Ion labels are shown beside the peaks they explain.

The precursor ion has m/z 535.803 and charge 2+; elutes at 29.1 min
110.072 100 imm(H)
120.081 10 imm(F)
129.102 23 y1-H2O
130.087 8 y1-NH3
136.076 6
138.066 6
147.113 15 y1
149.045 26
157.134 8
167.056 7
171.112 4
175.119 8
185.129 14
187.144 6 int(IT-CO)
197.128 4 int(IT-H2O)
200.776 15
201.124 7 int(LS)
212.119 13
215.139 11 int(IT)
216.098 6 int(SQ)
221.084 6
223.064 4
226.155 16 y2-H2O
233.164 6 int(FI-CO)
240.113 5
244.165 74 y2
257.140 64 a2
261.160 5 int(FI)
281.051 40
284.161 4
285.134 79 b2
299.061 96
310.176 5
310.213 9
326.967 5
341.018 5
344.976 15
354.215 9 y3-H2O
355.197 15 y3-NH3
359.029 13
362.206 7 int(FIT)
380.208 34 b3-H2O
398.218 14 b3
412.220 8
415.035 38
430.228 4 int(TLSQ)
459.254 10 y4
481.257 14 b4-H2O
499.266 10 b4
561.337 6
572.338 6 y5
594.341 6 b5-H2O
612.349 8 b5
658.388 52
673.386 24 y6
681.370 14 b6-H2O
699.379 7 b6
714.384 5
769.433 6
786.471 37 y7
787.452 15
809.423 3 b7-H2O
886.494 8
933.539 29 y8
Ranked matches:
1) HFITLSQPK, probability 99%
Modified residues: none | Formula: C50H79N13O13 | Monoisotopic mass: 1069.5920 Da | Intensity explained: 60% | Cleavages seen: 8 of 8 | Residues whose order the peaks leave open: none

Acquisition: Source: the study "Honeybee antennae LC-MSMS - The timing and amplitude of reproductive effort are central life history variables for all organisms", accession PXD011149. The sample analysed here came from Apis mellifera. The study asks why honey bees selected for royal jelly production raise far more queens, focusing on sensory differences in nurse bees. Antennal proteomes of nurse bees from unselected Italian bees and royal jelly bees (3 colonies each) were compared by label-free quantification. Protease for the digest: trypsin. Instrument: Q Exactive.